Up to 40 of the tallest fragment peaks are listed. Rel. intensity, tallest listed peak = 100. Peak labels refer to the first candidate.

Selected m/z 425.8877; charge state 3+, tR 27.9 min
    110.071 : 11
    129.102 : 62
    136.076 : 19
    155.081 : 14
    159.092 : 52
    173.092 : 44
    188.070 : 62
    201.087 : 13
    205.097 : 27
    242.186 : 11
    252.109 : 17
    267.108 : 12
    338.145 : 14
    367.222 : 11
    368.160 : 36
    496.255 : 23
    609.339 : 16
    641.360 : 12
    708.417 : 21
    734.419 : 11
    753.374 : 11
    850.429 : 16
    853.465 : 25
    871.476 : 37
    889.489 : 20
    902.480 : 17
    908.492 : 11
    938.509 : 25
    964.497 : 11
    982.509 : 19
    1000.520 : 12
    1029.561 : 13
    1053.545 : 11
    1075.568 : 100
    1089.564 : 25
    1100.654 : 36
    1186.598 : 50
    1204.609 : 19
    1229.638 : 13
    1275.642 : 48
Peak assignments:
mz,ion
110.071,H immonium
136.076,Y immonium
159.092,W immonium
173.092,a2
201.087,b2
205.097,y1
242.186,int KI
252.109,int HN
267.108,int EH
338.145,b3
368.160,y2
496.255,y3
609.339,y4
908.492,b8
938.509,y7
1053.545,b9-H2O
1075.568,y8
1186.598,y9-H2O
1204.609,y9
1275.642,parent
Possible identities: {"AEHNSKIKYW": 0.99}
Calculated mass: 1274.6408 Da | Error: +0.4 ppm | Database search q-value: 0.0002 | Protein match: Structural maintenance of chromosomes protein 4 (SMC4, Q9NTJ3) | Neutral mass: 1274.641 Da | Stretches of unproven order: N4-K6

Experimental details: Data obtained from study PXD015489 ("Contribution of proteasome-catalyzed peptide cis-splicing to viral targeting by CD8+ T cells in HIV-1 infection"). The sample was sourced from Homo sapiens. Sample details: strain: C8166; material: T cell line cells; treatment: uninfected; extract: HLA class I-bound peptides (W6/32 immunoprecipitation). Digestion protocol: none (no protease). MS instrument: Orbitrap Fusion Lumos.